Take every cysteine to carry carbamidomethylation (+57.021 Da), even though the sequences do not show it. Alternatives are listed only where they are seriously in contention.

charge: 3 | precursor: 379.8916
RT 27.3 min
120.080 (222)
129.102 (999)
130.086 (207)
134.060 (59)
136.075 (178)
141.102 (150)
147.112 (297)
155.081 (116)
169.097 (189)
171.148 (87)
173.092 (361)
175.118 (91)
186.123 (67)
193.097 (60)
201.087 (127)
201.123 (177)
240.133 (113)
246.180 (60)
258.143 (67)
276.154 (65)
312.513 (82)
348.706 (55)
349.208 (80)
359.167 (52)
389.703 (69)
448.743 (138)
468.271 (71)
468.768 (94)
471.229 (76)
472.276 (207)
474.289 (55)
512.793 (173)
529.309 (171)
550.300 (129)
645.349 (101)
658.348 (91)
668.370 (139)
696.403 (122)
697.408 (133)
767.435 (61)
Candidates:
#1 LKDIGHEVVK (0.99)
PTMs: none
Formula: C51H88N14O15
Monoisotopic mass: 1136.6554 Da
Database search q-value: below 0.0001
Measured neutral mass: 1136.653 Da
Residues the ladder does not order: D3-I4, G5-H6, E7-V8
Annotated peaks:
- y1-H2O, 129.10
- y1, 147.11
- y1-NH3, 130.09
- y9^2+, 512.79
- y6, 668.37
- y8^2+, 448.74
- y2, 246.18
- y4, 474.29

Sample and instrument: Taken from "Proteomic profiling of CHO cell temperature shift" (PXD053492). Origin (species): Cricetulus griseus. Sample conditions: strain: CHO-K1 (monoclonal antibody producing); material: cells; medium: SFM-II; treatment: temperature shift to 31 °C. Digested with trypsin. Spectra were recorded on Orbitrap Eclipse using HCD fragmentation.